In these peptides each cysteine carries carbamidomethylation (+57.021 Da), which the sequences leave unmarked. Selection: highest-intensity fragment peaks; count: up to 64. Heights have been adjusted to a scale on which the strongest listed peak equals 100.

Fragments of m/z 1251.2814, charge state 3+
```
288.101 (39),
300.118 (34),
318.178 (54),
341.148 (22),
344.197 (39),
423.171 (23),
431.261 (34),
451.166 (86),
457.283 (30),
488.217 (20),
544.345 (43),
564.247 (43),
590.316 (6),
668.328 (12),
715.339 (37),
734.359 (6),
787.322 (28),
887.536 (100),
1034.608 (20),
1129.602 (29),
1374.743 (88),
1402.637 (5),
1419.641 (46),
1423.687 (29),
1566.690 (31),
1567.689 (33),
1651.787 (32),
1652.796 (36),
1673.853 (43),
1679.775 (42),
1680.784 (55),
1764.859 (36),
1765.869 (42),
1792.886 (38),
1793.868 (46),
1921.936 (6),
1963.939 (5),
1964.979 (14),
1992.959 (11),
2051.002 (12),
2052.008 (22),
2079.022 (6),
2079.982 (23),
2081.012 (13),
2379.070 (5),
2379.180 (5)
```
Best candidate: SFENLNNWREEFLIQASPSDPENFPFVLIGNK, probability 90%
Mods: none
Elemental formula: C172H251N43O52
Calculated monoisotopic mass: 3750.8318 Da
Backbone bonds with an ion: 11 of 31
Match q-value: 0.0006
From protein: Ras-related protein RABG3f (RABG3F, Q9LS94)
Residues: 95-126
Taxon: Arabidopsis thaliana
Measured neutral mass: 3750.822 Da
Stretches of unproven order: S1-E11, Q15-S17, P18-D20, P21-N23, P25-V27, G30-K32
Peak identities: 887.536: y8, 1374.743: y12, 1680.784: b13 M+1, 318.178: y3, 1419.641: b11, 1673.853: y15, 544.345: y5, 1679.775: b13, 344.197: int. PFV, 1792.886: b14, 1652.796: b28-NH3(2+), 431.261: y4, 300.118: int. PSD, 1567.689: b12 M+1, 1651.787: a13, 1566.690: b12, 457.283: int. PFVL, 2052.008: a17 M+1, 341.148: int. PEN, 1034.608: y9, 488.217: int. PENF, 2051.002: a17, 2079.022: b17

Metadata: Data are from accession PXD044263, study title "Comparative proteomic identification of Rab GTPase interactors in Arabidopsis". The biological source of the sample is Arabidopsis thaliana. Recorded for this sample: strain: Col-0; material: roots; treatment: naphthyl acetic acid; dose: 5 µM; time: 3 days after treatment (17 days growth); medium: 0.3x Murashige and Skoog, 1% sucrose, liquid; extract: anti-GFP co-immunoprecipitation of crosslinked microsomes. Digestion: trypsin. Measurements were performed with Q Exactive as the instrument.